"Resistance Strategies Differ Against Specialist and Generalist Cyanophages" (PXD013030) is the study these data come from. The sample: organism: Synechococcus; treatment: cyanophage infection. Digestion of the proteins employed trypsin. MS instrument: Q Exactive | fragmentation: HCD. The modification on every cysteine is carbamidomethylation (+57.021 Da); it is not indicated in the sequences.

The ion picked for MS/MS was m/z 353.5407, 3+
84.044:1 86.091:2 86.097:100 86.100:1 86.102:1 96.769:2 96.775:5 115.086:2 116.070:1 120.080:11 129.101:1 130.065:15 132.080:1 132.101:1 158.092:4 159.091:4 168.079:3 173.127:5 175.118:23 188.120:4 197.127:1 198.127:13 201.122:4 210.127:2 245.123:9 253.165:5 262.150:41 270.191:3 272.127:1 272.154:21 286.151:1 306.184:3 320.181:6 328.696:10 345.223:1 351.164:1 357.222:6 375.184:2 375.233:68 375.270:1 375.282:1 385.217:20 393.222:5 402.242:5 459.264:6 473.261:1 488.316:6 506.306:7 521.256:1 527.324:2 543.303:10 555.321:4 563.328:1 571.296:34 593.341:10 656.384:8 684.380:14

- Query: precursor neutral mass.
  1057.600 Da. Working: subtract the proton mass 1.00728 from the m/z, then multiply by 3.

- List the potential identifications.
  LRDWLISR, probability 99%

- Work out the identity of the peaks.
  86.097: Imm-L/I; 158.092: y1-NH3; 159.091: Imm-W; 173.127: internal-IS-CO; 175.118: y1; 188.120: y3^2; 201.122: internal-IS; 245.123: y2-NH3; 253.165: b2-NH3; 262.150: y2; 270.191: b2; 286.151: b4^2; 328.696: y5-H2O^2; 357.222: a3; 375.233: y3; 385.217: b3; 473.261: y7^2; 488.316: y4; 543.303: a4; 571.296: b4; 656.384: y5-H2O; 684.380: b5

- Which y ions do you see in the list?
  y1, y2, y3, y4 and y7.